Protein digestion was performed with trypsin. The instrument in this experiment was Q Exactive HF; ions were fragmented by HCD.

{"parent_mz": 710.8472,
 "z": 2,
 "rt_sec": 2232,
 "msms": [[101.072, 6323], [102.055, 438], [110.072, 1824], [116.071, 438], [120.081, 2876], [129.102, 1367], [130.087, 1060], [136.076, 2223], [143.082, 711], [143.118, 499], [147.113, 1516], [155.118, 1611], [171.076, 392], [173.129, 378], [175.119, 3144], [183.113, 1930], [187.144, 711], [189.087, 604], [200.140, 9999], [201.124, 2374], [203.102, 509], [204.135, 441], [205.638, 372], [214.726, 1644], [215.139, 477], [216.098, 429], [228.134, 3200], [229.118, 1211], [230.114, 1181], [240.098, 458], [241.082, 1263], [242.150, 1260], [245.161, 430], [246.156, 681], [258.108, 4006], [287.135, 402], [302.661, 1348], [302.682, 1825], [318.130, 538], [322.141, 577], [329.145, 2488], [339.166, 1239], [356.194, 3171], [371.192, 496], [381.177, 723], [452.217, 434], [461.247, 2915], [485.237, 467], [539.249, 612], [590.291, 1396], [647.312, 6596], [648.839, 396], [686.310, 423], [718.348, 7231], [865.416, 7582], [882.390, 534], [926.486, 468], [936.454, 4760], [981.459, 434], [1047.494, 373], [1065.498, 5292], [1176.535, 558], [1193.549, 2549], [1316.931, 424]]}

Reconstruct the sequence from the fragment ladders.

Precursor record: m/z 710.8472 | charge 2+ | neutral mass 1419.680 Da.

The y series goes from the C-terminus, and its starting value is water plus a proton (19.018):
y1 175.119: +156.101 = R
y2 246.156: +71.037 = A
y4 461.247: +215.091 = a gap, perhaps N + T, or Q + S
y5 590.291: +129.044 = E
y6 647.312: +57.021 = G
y7 718.348: +71.036 = A
y8 865.416: +147.068 = F
y9 936.454: +71.038 = A
y10 1065.498: +129.044 = E
y11 1193.549: +128.051 = Q
Interval from the last y ion to the full peptide (MH+): 227.14 = a gap, perhaps A + R, or L/I + N, or Q + V

Stepping through the b ions from the N-terminus, beginning from a proton (1.007):
b2 228.134: +227.127 = a gap, perhaps A + R, or L/I + N, or Q + V
b3 356.194: +128.060 = Q
b4 485.237: +129.043 = E

Together the steps give [227.127]QEAFAGE[215.091]AR, with each open stretch written as its mass.

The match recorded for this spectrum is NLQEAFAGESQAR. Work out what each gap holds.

Gap 227.127 -> NL (227.127)
Gap 215.091 -> SQ (215.091)
Whole peptide: calculated 1419.674 Da, measured 1419.680.

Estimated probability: 99%
Peak annotations:
- 101.072: immonium Q
- 102.055: immonium E
- 120.081: immonium F
- 175.119: y1
- 200.140: a2
- 216.098: SQ internal
- 228.134: b2
- 230.114: QE-CO internal
- 240.098: QE-H2O internal
- 242.150: LQ internal
- 246.156: y2
- 258.108: QE internal
- 287.135: SQA internal
- 329.145: QEA internal
- 339.166: b3-NH3
- 356.194: b3
- 371.192: LQE internal
- 461.247: y4
- 485.237: b4
- 539.249: b5-NH3
- 590.291: y5
- 647.312: y6
- 686.310: b6-NH3
- 718.348: y7
- 865.416: y8
- 936.454: y9
- 1065.498: y10
- 1176.535: y11-NH3
- 1193.549: y11